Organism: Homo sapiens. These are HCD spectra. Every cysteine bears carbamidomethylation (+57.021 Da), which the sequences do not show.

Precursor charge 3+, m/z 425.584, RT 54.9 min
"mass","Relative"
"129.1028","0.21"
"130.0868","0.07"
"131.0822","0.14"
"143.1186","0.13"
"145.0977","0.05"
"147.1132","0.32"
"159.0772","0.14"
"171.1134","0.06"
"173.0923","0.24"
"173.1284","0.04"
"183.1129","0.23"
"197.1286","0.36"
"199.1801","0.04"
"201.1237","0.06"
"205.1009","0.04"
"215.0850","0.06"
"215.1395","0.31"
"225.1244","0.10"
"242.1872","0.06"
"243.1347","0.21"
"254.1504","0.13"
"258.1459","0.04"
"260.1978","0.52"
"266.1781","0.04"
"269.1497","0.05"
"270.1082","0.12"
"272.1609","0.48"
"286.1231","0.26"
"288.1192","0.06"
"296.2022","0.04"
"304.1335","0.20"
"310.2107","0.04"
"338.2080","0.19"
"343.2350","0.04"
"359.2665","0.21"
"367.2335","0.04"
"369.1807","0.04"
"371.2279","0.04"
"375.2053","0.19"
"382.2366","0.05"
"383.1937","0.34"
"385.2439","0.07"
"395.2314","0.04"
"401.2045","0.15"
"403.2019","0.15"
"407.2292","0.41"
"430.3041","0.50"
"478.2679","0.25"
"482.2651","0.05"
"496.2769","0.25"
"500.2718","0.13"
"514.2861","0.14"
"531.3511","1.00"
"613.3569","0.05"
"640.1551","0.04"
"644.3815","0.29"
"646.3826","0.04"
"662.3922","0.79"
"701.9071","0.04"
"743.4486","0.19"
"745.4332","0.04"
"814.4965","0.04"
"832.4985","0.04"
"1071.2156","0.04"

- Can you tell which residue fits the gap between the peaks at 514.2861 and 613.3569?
  The interval measures 99.0708 and matches valine (V), residue mass 99.0684.

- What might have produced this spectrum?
  ELLSAVMTAVLK, probability 0.99

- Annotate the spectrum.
  y_5 531.3511
y_6 662.3922
y_2 260.1978
y_4 430.3041
LSA internal 272.1609
y_1 147.1132
a_2 215.1395
y_6-H2O 644.3815
MTA-H2O internal 286.1231
b_5-H2O 496.2769
TA internal 173.0923
LS-H2O internal 183.1129
b_2 243.1347
y_1-H2O 129.1028
y_3 359.2665
MTA internal 304.1335
y_7-H2O 743.4486
b_3-H2O 338.2080
AVMT internal 403.2019
SA internal 159.0772
b_5 514.2861
SA-CO internal 131.0822
AV-CO internal 143.1186
LSA-H2O internal 254.1504
b_2-H2O 225.1244
LLSA internal 385.2439
y_1-NH3 130.0868
AV internal 171.1134
y_2-H2O 242.1872
LS internal 201.1237
TA-CO internal 145.0977
b_6 613.3569
y_8 832.4985
LS-CO internal 173.1284
SAV internal 258.1459
LSAV internal 371.2279
y_5++ 266.1781

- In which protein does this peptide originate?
  3-ketoacyl-CoA thiolase, peroxisomal (ACAA1, P09110), residues 63 to 74.

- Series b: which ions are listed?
  b2, b5 and b6.